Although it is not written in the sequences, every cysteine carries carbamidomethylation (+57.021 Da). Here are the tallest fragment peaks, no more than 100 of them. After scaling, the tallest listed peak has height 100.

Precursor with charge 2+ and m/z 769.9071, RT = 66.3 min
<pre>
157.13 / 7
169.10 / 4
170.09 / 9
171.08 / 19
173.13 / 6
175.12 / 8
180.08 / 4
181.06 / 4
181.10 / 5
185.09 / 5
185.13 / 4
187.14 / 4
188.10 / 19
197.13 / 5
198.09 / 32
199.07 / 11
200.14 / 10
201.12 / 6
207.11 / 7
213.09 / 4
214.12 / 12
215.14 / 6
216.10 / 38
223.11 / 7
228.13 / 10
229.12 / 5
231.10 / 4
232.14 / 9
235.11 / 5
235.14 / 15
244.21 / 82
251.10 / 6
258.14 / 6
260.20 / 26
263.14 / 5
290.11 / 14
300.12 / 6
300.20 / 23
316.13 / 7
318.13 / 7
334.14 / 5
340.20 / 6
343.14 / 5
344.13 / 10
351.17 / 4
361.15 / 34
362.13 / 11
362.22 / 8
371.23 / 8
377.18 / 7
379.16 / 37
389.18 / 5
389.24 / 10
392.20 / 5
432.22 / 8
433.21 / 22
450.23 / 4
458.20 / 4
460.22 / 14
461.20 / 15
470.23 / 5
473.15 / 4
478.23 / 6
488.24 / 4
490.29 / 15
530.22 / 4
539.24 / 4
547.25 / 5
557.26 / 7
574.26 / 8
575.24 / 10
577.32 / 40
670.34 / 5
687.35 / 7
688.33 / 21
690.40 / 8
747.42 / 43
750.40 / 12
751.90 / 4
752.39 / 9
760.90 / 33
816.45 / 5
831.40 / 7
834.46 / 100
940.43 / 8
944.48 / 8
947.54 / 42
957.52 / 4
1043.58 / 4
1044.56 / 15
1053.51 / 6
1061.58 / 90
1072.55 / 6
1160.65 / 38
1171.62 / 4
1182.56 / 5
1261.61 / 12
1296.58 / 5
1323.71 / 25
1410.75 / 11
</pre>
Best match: QSYVNLSGISTELK (99%)
Modifications: none
Monoisotopic mass: 1537.7988 Da
Error: +0.6 ppm
Intensity explained: 69%
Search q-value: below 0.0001
Protein match: Uncharacterized protein (EHI_188820, C4M2U9)
Fragment annotation: internal LS-CO (173.13), a(2) (188.10), b(2)-H2O (198.09), b(2)-NH3 (199.07), internal NL-CO (200.14), internal LS (201.12), internal TE-H2O (213.09), internal VN (214.12), b(2) (216.10), internal SY-CO (223.11), internal NL (228.13), internal TE (231.10), internal YV-CO (235.14), internal SY (251.10), internal LSG (258.14), y(2) (260.20), internal YV (263.14), internal STE-H2O (300.12), internal STE (318.13), a(3) (351.17), b(3)-H2O (361.15), b(3)-NH3 (362.13), y(3)-H2O (371.23), internal YVN (377.18), b(3) (379.16), y(3) (389.24), a(4) (450.23), b(4)-H2O (460.22), b(4)-NH3 (461.20), b(4) (478.23), y(4) (490.29), b(5)-H2O (574.26), b(5)-NH3 (575.24), y(5) (577.32), b(6)-H2O (687.35), b(6)-NH3 (688.33), y(6) (690.40), y(7) (747.42), prec-H2O²⁺ (760.90), y(8)-H2O (816.45), b(8)-H2O (831.40), y(8) (834.46), b(9)-H2O (944.48), y(9) (947.54), y(10)-H2O (1043.58), y(10)-NH3 (1044.56), y(10) (1061.58), y(11) (1160.65), b(12)-H2O (1261.61), y(12) (1323.71), y(13) (1410.75)

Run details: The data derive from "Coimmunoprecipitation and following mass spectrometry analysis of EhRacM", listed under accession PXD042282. The sample material stems from Entamoeba histolytica HM-1:IMSS. Experimental condition: strain: HM-1:IMSS; material: trophozoites; genotype: empty vector (pEhEx-HA mock); treatment: DSP crosslinking; medium: BIS medium; extract: anti-HA co-immunoprecipitation eluate. The digest was prepared with trypsin. Mass spectrometer: Orbitrap Fusion Lumos.